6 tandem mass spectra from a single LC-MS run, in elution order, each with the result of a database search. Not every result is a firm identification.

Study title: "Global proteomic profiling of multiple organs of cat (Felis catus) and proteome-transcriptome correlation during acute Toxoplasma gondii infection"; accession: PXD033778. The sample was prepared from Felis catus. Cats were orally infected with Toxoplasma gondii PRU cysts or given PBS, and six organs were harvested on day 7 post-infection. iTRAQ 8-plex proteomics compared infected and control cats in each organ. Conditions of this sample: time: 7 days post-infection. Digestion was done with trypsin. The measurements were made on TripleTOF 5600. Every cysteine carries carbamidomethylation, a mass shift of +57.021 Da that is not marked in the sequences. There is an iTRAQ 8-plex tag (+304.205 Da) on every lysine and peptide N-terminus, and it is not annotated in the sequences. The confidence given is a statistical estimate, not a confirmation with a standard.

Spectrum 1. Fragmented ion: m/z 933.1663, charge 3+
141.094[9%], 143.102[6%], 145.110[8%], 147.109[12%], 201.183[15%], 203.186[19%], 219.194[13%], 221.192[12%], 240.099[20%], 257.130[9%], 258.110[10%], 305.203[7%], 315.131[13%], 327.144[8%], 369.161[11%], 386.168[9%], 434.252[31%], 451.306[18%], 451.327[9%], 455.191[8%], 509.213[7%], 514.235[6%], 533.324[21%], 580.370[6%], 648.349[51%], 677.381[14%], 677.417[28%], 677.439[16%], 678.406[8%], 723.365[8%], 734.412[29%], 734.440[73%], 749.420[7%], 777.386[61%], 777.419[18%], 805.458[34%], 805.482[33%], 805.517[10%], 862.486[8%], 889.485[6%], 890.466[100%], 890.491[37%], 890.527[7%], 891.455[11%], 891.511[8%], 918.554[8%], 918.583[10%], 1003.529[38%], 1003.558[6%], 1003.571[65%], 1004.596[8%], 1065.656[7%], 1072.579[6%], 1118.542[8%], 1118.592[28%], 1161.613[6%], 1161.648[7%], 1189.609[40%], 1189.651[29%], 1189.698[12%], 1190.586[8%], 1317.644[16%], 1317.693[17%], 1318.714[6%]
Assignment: VSADGRLIIREEEDDAATTK (0.40); alternatively PDHDGGSRITGYLLEM[Oxidation]RQK (0.10); alternatively another sequence or form (0.50)
Assignments for the first candidate:
- 451.327: y1
- 677.381: b4
- 734.412: b5
- 890.491: b6
- 1003.571: b7
- 1118.592: y17^2+

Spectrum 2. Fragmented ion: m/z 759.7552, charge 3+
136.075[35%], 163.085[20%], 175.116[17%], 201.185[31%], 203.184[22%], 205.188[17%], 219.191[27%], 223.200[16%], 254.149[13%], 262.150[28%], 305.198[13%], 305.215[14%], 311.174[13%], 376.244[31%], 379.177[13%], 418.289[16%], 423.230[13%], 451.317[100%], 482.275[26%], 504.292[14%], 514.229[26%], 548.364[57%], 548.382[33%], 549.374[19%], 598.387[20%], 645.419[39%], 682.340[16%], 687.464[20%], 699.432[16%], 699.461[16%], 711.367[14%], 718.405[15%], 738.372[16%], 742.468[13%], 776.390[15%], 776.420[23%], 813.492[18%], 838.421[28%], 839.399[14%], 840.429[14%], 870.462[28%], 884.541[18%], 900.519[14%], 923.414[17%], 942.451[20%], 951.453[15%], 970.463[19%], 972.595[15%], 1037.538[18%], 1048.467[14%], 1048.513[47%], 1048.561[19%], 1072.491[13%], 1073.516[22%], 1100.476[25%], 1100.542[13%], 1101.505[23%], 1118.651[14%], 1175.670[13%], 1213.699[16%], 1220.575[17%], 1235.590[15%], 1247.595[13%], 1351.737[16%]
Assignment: none found

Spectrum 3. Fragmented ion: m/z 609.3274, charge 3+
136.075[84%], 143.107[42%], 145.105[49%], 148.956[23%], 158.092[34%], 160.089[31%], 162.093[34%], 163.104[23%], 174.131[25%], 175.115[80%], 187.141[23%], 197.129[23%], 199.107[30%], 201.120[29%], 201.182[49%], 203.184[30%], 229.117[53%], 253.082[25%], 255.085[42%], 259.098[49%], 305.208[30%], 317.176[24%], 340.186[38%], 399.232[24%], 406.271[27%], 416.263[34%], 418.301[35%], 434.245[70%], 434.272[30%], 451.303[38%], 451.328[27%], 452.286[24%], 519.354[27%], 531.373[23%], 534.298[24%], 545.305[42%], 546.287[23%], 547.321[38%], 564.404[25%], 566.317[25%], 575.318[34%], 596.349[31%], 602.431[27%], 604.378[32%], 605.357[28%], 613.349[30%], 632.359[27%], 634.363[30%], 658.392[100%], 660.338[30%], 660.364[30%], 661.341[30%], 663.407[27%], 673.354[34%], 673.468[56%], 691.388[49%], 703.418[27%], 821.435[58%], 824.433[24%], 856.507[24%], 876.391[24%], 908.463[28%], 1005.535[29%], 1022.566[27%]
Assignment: ELGSLNSYLEQLR (0.75); alternatively another sequence or form (0.25)
Assignments:
- 136.075: imm. Y
- 158.092: y1-NH3
- 399.232: y3-NH3
- 416.263: y3
- 519.354: a2
- 545.305: y4
- 658.392: y5
- 691.388: b4
- 821.435: y6
- 1005.535: b7

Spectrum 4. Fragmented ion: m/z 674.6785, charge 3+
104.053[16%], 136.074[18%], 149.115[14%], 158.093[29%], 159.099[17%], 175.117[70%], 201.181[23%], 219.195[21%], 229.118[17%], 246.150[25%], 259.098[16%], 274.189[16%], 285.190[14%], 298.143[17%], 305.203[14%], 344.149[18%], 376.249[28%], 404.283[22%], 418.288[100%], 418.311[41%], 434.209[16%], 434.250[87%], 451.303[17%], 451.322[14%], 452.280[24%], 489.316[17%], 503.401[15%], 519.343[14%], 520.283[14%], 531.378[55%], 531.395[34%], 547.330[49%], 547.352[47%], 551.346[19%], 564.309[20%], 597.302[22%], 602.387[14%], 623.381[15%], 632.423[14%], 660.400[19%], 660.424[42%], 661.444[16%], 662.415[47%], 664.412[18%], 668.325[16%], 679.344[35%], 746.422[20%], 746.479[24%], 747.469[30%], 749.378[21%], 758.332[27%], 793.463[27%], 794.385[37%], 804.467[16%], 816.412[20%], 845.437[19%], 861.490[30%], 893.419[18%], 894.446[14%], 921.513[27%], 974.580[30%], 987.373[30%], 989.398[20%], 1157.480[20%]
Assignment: unassigned

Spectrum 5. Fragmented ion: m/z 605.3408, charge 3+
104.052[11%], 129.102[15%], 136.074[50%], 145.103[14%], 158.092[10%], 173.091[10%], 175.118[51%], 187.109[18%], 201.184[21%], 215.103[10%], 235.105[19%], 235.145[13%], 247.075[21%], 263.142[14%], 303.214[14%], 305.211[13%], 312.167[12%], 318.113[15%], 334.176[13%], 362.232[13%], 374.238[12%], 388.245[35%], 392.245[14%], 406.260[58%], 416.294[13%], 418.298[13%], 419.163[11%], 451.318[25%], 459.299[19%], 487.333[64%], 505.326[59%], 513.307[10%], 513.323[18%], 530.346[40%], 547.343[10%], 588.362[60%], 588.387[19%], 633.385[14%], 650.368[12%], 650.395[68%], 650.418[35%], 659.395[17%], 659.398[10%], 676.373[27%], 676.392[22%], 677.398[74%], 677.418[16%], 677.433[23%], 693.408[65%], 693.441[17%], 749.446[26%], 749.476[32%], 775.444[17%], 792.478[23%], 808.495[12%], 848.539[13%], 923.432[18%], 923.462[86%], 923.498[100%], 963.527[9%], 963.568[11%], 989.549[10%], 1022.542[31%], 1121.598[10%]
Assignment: unidentified

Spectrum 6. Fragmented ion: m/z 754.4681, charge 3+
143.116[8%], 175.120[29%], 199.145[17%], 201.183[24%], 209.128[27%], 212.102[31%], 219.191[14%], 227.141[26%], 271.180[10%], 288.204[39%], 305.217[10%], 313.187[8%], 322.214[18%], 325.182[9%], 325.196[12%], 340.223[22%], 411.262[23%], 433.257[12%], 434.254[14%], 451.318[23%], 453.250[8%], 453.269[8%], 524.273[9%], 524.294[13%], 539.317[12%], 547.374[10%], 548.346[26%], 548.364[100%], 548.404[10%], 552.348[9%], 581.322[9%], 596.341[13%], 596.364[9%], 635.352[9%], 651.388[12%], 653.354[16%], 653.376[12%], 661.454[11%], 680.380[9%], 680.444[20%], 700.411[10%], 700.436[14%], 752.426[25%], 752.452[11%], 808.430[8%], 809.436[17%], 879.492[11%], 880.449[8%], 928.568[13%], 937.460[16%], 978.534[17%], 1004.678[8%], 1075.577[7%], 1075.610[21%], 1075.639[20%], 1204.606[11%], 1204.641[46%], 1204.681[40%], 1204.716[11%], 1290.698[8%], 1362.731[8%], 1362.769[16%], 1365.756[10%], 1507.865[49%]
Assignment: EFRKPSDLVRHIR (0.50); alternatively another sequence or form (0.50)
Assignments:
- 175.120: y1
- 271.180: y2-NH3
- 288.204: y2
- 434.254: b1
- 581.322: b2
- 680.444: y5
- 978.534: y8-NH3
- 1075.610: y9-NH3